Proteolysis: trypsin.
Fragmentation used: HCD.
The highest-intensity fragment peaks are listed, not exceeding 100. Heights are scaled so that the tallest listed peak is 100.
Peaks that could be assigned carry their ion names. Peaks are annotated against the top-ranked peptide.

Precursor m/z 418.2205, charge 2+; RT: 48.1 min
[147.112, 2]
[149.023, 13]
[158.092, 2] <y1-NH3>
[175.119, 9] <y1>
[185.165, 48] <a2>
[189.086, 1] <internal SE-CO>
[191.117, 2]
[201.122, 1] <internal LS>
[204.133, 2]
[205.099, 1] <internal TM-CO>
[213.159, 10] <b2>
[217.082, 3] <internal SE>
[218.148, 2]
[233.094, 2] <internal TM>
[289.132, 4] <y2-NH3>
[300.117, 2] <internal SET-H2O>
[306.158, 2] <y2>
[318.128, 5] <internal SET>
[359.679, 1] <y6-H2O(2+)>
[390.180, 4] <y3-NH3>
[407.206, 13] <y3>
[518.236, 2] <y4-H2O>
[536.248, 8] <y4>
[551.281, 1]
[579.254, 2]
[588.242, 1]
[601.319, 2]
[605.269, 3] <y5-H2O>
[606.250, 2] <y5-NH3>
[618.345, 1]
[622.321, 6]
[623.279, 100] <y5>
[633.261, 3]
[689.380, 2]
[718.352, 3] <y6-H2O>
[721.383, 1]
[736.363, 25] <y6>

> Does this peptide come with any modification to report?
Negative.

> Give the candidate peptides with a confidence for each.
{"VLSETMR": "high, 99%"}